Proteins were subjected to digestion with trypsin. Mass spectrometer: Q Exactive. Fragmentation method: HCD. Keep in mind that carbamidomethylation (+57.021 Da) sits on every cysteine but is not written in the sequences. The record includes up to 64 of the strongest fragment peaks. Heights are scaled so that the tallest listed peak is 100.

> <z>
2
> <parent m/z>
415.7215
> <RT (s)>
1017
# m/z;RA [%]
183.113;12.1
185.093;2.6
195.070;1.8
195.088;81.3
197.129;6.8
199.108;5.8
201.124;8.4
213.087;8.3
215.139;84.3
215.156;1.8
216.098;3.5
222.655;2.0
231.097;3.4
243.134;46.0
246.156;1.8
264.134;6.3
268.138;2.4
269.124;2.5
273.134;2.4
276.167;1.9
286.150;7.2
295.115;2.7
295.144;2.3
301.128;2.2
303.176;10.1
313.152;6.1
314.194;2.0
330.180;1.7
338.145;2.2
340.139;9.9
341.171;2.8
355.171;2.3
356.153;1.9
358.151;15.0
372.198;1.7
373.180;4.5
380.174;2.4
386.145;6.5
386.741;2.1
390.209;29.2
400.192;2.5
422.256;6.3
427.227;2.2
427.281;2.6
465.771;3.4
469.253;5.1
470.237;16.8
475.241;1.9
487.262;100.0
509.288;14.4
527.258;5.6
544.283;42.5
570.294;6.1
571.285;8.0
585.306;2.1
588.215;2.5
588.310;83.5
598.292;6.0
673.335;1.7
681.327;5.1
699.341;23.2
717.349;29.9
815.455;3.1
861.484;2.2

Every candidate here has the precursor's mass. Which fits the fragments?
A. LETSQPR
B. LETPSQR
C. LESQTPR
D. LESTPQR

B
The number of matched b and y ions is 4 for A, 6 for B, 3 for C and 4 for D.

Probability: 99%
What each peak is:
y4	487.262
a2	215.139
y5	588.310
b2	243.134
y6	717.349
y3	390.209
y6-H2O	699.341
y4-NH3	470.237
y2	303.176
int(ET-H2O)	213.087
y5-NH3	571.285
y2-NH3	286.150
y5-H2O	570.294
int(PSQ)	313.152
int(TP)	199.108
y4-H2O	469.253
y3-NH3	373.180
int(SQ)	216.098
int(ET)	231.097
int(PS)	185.093
y3-H2O	372.198